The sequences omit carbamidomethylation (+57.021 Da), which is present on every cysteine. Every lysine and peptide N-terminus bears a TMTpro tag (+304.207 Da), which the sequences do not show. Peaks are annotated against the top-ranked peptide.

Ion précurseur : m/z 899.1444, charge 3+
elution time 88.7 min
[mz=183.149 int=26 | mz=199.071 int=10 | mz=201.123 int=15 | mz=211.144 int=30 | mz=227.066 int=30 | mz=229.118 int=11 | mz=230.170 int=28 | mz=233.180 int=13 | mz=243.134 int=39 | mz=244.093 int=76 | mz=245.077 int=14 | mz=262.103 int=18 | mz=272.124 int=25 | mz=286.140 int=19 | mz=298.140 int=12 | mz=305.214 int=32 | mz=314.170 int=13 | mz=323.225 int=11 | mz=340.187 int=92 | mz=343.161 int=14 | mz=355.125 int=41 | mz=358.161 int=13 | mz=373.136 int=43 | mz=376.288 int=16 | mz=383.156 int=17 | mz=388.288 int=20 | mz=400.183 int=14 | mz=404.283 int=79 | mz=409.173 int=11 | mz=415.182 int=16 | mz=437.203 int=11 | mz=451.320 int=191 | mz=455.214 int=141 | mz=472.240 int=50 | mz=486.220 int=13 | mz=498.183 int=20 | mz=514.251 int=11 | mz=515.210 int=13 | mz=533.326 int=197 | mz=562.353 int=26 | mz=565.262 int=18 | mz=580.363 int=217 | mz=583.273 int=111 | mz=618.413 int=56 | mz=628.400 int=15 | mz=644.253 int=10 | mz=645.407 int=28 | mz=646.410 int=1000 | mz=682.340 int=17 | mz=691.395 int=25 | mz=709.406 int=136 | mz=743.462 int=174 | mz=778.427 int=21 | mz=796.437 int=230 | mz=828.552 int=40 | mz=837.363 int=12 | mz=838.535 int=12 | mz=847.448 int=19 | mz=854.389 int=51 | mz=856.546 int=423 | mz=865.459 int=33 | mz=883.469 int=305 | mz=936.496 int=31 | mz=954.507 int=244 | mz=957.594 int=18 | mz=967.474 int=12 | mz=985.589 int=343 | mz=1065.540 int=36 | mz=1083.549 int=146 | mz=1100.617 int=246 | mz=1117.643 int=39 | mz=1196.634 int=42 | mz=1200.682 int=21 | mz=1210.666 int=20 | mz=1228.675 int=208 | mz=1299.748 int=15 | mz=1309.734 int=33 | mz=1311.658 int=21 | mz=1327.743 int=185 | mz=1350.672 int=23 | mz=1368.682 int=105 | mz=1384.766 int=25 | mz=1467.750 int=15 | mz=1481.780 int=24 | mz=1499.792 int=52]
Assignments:
y1 451.320
y2 580.363
y3 709.406
y4 796.437
y5 883.469
y6 954.507
y7 1083.549
y8 1196.634
y9 1311.658
y10 1368.682
y11 1467.750
b1 404.283
b2 533.326
b3 646.410
b4 743.462
b5 856.546
b6 985.589
b7 1100.617
b8 1228.675
b9 1327.743
b10 1384.766
b11 1499.792
y2-H2O 562.353
y3-H2O 691.395
y4-H2O 778.427
y5-H2O 865.459
y6-H2O 936.496
y7-H2O 1065.540
y10-H2O 1350.672
b3-H2O 628.400
b5-H2O 838.535
b8-H2O 1210.666
b9-H2O 1309.734
b11-H2O 1481.780
a1 376.288
a3 618.413
a5 828.552
a6 957.594
a8 1200.682
a9 1299.748
internal LP-CO 183.149
internal DL-CO 201.123
internal LP 211.144
internal ED-H2O 227.066
internal DL 229.118
internal EL 243.134
internal DQ 244.093
internal ED 245.077
internal VGD 272.124
internal GDL 286.140
internal LEA 314.170
internal ELP 340.187
internal DQV 343.161
internal EDQ-H2O 355.125
internal LED 358.161
internal EDQ 373.136
internal DQVG 400.183
internal GDLE 415.182
internal PLED 455.214
internal LEDQ 486.220
internal PLEDQ 583.273
internal PLEDQV 682.340
cleaved tag 305.214
Interpretation: VELPLEDQVGDLEASSEEK (99%)
Modifications: only the fixed ones
Precursor error: +0.6 ppm
Backbone bonds with an ion: 18 of 18
Source protein: A-kinase anchor protein 12 (Akap12, Q5QD51)
Measured neutral mass: 2694.411 Da
Order not shown by the fragments: none

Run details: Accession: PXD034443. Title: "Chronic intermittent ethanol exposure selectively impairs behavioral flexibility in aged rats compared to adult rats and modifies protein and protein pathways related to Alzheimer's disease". The specimen is from Rattus norvegicus. The sample: material: hippocampus; time: young adult (8 weeks old at start); tmt mix: ethanol gavage and water gavage rats; fraction: 12. Digested with trypsin. Instrument used: Q Exactive HF.